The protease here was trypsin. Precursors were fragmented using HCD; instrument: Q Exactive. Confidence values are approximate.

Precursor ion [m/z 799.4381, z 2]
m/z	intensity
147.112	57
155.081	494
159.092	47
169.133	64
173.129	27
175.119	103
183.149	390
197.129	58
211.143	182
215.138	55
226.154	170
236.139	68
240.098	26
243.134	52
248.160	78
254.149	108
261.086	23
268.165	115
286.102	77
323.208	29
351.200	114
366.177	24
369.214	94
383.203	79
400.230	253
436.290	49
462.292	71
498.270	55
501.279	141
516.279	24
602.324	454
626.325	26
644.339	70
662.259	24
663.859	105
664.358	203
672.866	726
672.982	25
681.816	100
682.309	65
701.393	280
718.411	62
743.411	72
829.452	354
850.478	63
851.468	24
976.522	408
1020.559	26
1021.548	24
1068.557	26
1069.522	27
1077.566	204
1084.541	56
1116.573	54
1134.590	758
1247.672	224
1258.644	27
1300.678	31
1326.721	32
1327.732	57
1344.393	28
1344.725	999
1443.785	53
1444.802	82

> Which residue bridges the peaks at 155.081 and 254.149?
The distance between the peaks is 99.068, which fits the residue mass of valine (V), 99.068.

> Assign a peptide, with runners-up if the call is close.
GPVPLGTFQVTTPQR
Match probability: 0.99
Not ruled out: n/a

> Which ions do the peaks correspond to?
- 175.12: y1+
- 400.23: y3+
- 501.28: y4+
- 602.32: y5+
- 701.39: y6+
- 829.45: y7+
- 976.52: y8+
- 1077.57: y9+
- 1134.59: y10+
- 1247.67: y11+
- 1344.73: y12+
- 672.87: y12++
- 1443.79: y13+
- 155.08: b2+
- 254.15: b3+
- 351.20: b4+
- 383.20: y3-NH3+
- 1116.57: y10-H2O+
- 1326.72: y12-H2O+
- 663.86: y12-H2O++
- 664.36: y12-NH3++
- 236.14: b3-H2O+
- 226.15: a3+
- 323.21: a4+
- 169.13: int. PV-CO
- 183.15: int. PL-CO
- 197.13: int. PV
- 211.14: int. PL
- 268.17: int. PLG
- 369.21: int. PLGT
- 516.28: int. PLGTF
- 644.34: int. PLGTFQ

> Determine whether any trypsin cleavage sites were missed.
The peptide contains none.